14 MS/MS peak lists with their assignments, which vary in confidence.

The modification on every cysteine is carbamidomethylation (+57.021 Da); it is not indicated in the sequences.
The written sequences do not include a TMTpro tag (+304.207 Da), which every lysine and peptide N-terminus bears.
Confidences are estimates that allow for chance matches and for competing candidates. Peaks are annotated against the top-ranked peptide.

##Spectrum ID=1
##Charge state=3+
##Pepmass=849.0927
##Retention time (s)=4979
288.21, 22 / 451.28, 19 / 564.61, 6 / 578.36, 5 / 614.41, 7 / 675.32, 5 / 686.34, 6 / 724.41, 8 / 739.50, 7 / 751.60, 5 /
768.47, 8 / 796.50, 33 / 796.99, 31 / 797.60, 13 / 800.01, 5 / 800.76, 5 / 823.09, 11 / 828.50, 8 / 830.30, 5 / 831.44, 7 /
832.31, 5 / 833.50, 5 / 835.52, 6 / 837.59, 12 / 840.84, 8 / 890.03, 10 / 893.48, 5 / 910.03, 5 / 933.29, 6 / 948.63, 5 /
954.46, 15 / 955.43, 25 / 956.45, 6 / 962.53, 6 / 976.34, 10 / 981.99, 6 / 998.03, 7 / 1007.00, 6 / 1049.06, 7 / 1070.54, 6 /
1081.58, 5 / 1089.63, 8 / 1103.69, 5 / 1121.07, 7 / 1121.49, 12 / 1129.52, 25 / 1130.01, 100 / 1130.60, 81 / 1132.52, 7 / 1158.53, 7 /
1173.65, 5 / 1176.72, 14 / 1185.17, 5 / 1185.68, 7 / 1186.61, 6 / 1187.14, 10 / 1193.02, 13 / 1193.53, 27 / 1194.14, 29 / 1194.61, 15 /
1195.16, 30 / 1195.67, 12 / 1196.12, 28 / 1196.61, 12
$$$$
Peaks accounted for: 288.21: y2; 768.47: y6; 796.50: b11 2+; 954.46: y8; 1130.01: b17 2+
Top hit: CSVIRDSLLQDGEFSMDLR (0.40)

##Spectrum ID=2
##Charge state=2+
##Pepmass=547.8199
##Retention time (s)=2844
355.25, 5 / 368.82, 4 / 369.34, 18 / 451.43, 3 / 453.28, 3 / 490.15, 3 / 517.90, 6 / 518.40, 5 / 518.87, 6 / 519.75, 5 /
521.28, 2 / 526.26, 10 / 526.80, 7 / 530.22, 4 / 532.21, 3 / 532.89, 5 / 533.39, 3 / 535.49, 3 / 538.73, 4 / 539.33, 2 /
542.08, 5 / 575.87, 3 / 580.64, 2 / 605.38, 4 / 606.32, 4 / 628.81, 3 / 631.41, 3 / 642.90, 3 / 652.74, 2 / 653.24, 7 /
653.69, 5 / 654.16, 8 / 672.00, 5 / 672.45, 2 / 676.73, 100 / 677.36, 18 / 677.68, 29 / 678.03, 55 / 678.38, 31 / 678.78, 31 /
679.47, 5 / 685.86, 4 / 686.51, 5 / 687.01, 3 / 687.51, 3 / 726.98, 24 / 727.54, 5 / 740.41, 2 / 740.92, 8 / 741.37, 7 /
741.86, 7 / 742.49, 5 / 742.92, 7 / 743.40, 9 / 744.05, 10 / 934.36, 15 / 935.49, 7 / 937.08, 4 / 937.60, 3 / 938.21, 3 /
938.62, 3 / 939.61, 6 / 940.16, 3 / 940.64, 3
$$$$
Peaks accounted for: none
Top hit: unassigned

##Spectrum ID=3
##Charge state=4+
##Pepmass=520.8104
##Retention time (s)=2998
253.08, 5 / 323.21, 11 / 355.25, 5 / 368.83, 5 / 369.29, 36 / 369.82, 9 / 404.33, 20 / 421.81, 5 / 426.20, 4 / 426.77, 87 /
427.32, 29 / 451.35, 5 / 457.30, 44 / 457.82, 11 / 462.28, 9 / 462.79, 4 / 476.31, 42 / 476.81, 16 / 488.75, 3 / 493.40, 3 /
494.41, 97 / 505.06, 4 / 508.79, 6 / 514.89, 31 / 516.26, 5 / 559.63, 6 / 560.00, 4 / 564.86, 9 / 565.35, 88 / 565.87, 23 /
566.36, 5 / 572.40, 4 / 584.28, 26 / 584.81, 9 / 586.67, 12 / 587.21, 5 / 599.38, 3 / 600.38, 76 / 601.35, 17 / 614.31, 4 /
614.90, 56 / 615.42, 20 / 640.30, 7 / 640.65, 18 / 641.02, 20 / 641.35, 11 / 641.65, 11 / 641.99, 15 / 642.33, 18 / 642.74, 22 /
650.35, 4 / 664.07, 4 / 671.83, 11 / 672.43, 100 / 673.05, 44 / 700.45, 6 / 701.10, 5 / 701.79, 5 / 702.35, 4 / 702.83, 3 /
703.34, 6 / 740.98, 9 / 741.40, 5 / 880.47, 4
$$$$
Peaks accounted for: none
Top hit: no confident match

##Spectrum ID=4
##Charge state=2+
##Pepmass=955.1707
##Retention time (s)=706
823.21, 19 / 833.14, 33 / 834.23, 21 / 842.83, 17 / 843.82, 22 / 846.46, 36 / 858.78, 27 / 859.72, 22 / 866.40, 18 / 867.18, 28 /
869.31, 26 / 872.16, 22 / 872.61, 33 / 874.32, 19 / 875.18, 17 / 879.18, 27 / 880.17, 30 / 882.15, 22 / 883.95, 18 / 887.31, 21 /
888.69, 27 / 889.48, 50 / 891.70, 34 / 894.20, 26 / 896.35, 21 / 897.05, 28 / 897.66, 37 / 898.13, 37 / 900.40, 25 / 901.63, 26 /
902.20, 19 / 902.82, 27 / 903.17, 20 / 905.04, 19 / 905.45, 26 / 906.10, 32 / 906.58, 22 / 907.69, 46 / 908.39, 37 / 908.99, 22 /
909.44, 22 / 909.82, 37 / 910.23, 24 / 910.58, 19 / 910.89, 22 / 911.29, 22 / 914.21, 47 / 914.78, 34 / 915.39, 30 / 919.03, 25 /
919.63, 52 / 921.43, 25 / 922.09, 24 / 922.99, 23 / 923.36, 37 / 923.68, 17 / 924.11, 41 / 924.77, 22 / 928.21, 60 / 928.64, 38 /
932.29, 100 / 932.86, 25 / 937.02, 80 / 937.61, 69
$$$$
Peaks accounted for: none
Top hit: unidentified

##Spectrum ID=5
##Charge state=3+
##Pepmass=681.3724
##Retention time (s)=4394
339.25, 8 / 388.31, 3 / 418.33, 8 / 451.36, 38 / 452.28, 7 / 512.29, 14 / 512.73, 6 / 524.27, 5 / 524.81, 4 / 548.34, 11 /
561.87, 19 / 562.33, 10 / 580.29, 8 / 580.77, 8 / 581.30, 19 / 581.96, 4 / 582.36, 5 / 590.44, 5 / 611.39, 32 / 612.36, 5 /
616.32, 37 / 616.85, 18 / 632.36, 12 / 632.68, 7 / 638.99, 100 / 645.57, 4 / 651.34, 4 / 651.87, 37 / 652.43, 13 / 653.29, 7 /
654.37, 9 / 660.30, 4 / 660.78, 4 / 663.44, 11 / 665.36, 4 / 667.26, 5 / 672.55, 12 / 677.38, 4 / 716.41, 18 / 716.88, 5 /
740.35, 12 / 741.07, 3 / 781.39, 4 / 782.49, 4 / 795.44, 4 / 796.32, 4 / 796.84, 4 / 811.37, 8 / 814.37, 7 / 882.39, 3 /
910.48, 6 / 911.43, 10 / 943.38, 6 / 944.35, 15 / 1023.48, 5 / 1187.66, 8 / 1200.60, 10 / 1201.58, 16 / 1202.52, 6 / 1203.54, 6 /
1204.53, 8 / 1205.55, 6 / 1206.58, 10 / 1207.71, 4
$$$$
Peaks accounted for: 451.36: y1; 452.28: y1 13C; 524.27: b7 2+; 562.33: b3; 581.30: b8 2+; 611.39: y2; 612.36: y2 13C; 616.32: b9 2+; 651.87: b10 2+; 716.41: b11 2+; 740.35: y3; 741.07: y10 2+; 811.37: y4; 882.39: y5
Top hit: TVGNIEELAAECK (0.90)
Cleavages seen: 7 of 12

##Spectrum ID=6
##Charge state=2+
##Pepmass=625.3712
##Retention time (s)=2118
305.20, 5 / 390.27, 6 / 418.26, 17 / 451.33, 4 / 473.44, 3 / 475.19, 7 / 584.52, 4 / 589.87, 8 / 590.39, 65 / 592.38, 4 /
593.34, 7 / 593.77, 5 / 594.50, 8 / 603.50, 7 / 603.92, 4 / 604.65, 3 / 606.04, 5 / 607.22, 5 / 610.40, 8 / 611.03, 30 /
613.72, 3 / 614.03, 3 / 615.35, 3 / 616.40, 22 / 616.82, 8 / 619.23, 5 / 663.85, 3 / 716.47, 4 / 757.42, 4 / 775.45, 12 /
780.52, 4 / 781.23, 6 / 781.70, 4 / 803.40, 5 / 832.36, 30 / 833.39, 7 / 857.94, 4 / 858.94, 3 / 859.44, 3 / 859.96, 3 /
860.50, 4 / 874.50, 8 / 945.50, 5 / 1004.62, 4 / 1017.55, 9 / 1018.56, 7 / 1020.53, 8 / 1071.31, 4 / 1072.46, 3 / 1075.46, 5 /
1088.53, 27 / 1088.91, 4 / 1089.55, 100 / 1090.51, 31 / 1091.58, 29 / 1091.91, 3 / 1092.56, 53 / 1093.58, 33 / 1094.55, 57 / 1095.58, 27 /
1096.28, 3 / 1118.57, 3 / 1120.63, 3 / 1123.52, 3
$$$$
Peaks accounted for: none
Top hit: unassigned

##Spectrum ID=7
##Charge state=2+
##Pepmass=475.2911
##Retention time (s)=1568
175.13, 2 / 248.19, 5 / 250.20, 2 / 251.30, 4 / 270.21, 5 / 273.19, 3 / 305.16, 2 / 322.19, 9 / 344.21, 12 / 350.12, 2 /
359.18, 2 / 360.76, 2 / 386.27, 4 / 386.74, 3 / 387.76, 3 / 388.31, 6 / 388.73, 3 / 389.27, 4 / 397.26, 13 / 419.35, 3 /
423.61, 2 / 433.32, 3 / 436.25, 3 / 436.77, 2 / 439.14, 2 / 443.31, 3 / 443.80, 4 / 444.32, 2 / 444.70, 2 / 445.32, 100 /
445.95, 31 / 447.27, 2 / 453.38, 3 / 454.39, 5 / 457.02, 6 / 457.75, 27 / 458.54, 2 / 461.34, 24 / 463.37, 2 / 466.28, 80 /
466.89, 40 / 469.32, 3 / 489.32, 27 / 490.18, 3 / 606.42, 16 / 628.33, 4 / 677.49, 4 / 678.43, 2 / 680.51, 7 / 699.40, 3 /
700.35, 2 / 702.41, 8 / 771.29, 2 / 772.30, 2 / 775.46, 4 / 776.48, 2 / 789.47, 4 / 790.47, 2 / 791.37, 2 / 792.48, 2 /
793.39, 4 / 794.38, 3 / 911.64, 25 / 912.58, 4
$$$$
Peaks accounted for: none
Top hit: unknown

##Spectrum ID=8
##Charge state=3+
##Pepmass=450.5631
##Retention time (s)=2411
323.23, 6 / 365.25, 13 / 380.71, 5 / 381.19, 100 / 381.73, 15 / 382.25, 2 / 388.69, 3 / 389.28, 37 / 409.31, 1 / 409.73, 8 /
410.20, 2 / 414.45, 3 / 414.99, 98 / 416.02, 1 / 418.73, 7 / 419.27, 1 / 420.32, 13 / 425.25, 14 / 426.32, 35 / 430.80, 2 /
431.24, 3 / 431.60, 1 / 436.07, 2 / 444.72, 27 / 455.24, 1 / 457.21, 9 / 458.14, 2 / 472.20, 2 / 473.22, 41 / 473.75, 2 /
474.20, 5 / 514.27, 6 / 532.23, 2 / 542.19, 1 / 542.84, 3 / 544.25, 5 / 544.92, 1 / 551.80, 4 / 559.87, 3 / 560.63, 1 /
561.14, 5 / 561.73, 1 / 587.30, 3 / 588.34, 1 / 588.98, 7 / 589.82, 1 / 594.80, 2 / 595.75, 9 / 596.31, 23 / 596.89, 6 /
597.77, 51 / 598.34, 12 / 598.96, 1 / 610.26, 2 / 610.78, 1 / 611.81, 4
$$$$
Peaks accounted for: none
Top hit: unassigned

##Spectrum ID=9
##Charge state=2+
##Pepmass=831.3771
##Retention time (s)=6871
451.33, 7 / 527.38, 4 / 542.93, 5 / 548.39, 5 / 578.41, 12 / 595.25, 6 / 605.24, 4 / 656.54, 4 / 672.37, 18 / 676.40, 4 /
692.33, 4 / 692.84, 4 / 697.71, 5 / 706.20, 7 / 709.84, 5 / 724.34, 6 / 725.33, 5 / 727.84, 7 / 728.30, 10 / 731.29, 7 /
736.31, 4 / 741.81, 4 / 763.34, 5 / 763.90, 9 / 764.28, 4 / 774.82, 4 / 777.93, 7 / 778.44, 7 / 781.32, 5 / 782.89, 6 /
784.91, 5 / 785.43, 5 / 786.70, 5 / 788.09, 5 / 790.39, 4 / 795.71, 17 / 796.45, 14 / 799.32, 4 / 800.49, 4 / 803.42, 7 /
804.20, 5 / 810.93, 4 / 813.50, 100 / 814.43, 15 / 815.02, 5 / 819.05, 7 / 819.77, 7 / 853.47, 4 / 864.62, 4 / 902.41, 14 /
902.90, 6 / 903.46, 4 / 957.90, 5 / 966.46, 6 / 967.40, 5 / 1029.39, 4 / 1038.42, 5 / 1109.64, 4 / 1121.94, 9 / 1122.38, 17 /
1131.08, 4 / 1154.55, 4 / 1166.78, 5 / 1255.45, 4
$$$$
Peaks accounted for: none
Top hit: no reliable match

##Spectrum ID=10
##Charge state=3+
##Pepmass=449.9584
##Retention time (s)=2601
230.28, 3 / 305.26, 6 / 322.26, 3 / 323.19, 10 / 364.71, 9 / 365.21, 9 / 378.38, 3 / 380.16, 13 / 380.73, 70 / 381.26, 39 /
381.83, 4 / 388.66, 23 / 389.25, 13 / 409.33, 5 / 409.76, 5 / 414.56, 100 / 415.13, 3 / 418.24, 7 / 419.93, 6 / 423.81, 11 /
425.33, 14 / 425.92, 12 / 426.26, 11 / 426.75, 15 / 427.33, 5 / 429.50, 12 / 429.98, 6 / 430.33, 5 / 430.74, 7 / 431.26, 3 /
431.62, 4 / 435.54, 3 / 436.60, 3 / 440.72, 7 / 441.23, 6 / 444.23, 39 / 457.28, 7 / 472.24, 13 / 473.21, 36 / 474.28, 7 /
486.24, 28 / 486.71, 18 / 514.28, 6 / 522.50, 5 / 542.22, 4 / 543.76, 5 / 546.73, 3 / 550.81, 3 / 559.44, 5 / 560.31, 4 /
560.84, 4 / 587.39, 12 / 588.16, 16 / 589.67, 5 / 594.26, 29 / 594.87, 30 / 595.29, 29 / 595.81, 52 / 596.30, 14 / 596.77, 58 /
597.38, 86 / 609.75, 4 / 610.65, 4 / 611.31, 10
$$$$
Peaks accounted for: none
Top hit: no reliable match

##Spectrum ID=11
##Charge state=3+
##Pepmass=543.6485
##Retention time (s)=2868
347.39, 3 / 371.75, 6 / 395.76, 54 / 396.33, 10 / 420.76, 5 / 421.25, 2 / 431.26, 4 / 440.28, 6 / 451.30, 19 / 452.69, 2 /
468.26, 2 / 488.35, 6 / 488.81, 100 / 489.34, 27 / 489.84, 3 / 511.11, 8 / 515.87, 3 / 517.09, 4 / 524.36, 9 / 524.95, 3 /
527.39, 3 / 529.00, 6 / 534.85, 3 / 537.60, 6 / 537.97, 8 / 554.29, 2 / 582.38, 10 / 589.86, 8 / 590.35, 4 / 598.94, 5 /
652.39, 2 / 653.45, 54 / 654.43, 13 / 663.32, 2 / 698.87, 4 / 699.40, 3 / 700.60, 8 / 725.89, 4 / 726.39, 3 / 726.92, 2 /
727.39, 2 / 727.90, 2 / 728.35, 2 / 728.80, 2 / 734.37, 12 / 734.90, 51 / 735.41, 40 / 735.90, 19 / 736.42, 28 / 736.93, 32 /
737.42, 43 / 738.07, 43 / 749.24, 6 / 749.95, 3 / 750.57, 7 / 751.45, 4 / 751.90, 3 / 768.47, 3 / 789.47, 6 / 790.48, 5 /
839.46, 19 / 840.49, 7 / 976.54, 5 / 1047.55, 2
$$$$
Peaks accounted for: 395.76: b4 2+; 431.26: b5 2+; 451.30: y1; 488.81: b6 2+; 524.36: b7 2+; 537.97: prec-H2O 3+; 582.38: y2; 589.86: b8 2+; 653.45: y3; 654.43: y3 13C; 768.47: y4; 839.46: y5; 840.49: y5 13C; 976.54: b6; 1047.55: b7
Top hit: RLTDADAMK (0.55)

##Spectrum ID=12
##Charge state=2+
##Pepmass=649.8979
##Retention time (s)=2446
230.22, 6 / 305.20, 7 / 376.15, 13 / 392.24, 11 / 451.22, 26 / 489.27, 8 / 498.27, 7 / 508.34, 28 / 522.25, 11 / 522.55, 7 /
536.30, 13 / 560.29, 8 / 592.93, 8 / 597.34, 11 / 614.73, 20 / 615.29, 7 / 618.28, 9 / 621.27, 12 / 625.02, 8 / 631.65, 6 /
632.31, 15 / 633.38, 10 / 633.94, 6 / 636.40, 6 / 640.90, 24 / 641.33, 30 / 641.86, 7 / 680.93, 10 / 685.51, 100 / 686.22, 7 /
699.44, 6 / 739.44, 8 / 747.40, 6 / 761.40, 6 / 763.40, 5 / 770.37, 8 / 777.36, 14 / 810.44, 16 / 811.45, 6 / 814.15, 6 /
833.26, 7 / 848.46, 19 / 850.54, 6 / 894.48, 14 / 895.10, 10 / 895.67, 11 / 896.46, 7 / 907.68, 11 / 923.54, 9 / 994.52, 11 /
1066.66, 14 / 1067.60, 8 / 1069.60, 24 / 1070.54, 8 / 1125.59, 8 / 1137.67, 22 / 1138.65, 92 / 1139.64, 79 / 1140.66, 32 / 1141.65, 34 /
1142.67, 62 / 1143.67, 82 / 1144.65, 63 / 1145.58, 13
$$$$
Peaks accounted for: 392.24: b1; 451.22: y1; 508.34: a3; 522.25: y2; 536.30: b3; 632.31: y3-H2O; 640.90: prec-H2O 2+; 763.40: y4; 777.36: b5; 848.46: b6; 850.54: y5; 907.68: y6
Top hit: SGSIQAK (0.70)

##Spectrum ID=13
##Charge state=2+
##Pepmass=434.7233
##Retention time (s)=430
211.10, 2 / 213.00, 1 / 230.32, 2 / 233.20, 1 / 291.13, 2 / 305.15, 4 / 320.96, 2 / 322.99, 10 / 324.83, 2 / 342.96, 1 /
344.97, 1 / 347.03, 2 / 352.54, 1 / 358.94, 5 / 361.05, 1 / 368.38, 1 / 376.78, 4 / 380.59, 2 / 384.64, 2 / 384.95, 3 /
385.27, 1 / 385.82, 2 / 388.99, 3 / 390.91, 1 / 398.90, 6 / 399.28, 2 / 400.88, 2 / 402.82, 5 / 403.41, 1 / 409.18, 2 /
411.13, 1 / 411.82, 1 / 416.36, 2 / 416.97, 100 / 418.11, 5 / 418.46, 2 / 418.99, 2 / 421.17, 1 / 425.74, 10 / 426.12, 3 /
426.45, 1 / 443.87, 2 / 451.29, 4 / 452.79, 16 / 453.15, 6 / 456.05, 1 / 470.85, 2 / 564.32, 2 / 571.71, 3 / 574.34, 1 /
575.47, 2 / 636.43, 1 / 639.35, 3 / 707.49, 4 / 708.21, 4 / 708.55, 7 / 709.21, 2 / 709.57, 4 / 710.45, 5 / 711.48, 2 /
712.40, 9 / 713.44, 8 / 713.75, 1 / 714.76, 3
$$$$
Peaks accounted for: none
Top hit: unknown

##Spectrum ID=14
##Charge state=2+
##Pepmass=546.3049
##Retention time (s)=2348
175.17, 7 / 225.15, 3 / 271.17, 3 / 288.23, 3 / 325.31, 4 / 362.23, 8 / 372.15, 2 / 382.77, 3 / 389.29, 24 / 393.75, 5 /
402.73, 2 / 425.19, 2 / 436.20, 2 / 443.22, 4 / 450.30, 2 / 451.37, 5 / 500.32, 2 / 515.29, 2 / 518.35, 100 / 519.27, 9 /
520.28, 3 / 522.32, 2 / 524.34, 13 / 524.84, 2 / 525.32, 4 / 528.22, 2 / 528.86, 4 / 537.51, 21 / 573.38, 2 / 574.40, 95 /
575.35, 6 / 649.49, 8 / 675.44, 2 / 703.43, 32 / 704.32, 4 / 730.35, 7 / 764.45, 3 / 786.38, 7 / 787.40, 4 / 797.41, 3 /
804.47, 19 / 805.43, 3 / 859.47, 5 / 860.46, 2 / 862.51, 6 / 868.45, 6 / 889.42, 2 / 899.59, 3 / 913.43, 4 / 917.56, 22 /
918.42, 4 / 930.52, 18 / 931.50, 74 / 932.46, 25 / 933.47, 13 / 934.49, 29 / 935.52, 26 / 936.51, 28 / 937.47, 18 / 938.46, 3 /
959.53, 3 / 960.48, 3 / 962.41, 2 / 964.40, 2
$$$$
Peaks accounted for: 175.17: y1; 271.17: y2-NH3; 288.23: y2; 362.23: b1; 389.29: y3; 500.32: y4-H2O; 518.35: y4; 519.27: y4 13C; 537.51: prec-H2O 2+; 574.40: b3; 575.35: b3 13C; 675.44: a4; 703.43: b4; 704.32: b4 13C; 730.35: y6; 786.38: b5-H2O; 787.40: b5-H2O 13C; 804.47: b5; 805.43: b5 13C; 899.59: b6-H2O; 917.56: b6; 918.42: b6 13C
Top hit: GPDETLR (0.85)
Cleavages seen: 5 of 6

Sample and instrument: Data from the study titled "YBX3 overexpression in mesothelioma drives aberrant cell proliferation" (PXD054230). In terms of species, the sample is from Homo sapiens. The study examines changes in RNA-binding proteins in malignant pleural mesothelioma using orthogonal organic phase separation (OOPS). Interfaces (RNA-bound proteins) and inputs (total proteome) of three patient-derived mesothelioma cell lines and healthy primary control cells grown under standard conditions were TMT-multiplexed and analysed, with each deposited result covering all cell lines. Recorded for this sample: material: cultured cells; mixed conditions: mesothelioma patient-derived cell lines 7T, 8T, 13T and healthy primary control cells. The protein sample was treated with trypsin for digestion. MS instrument: Orbitrap Fusion Lumos | fragmentation: CID. Expect fragment mass errors of up to 0.5 m/z.